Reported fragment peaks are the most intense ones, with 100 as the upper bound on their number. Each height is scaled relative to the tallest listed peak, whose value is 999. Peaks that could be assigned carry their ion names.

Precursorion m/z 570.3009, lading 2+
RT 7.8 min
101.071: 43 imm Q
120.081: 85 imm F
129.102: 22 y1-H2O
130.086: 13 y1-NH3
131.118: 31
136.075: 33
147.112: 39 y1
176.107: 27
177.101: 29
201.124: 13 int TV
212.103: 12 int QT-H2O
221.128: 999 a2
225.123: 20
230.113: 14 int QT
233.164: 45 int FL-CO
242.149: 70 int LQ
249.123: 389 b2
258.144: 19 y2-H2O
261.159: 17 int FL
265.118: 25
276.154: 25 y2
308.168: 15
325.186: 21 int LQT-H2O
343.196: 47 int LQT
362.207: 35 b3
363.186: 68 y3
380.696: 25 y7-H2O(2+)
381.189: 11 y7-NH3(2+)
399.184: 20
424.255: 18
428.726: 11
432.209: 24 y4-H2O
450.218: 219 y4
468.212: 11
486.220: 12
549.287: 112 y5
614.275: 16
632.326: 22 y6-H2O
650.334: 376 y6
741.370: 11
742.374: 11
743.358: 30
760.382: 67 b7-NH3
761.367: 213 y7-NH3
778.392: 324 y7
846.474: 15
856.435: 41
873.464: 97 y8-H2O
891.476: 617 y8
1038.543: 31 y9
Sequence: TFLQTVSSEK (confidence 0.99)
Molecular formula: C50H82N12O18
Explained intensity: 92%
Cleavages seen: 9 of 9
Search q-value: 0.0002
Precursor neutral mass: 1138.587 Da
Residues whose order the peaks leave open: none

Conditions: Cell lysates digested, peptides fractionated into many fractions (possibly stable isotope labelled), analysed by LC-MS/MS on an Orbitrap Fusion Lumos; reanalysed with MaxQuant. Sample details: material: cells. The protein sample was treated with trypsin for digestion. The experiment used Orbitrap Fusion Lumos as its mass spectrometer.